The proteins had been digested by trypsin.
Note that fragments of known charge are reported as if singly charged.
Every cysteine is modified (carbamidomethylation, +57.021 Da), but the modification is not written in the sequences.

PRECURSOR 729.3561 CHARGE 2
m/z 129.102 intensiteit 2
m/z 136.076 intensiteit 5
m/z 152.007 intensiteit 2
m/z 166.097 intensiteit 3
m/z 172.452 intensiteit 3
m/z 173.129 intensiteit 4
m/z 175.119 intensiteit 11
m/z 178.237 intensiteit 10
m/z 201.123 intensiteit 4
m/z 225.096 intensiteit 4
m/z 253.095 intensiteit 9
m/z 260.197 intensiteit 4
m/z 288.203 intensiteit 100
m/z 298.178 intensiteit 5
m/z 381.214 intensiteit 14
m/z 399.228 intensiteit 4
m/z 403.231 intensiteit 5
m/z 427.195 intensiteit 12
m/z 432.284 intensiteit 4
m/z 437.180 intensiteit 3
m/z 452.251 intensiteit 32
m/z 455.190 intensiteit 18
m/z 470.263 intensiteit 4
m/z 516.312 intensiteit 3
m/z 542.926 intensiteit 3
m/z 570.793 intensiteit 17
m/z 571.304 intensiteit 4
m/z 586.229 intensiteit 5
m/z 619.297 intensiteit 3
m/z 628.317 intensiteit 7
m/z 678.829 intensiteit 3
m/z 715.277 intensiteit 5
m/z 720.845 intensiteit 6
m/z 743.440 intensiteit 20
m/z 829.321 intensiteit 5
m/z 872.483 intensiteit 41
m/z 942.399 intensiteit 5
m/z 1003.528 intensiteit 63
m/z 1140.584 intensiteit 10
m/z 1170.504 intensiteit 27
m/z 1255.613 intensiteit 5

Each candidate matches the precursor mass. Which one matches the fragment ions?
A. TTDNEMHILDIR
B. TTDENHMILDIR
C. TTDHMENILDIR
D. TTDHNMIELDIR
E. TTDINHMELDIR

Choose C, TTDHMENILDIR.

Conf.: almost certain, 99%
Peak assignments: 175.12 -> y1; 225.10 -> int. DH-28; 253.10 -> int. DH; 288.20 -> y2; 403.23 -> y3; 427.20 -> a4; 437.18 -> b4-18; 455.19 -> b4; 470.26 -> int. ENIL; 516.31 -> y4; 570.79 -> y9^2; 586.23 -> b5; 619.30 -> y10-18^2; 628.32 -> y10^2; 678.83 -> y11^2; 715.28 -> b6; 720.85 -> precursor-17^2; 743.44 -> y6; 829.32 -> b7; 872.48 -> y7; 942.40 -> b8; 1003.53 -> y8; 1140.58 -> y9; 1170.50 -> b10; 1255.61 -> y10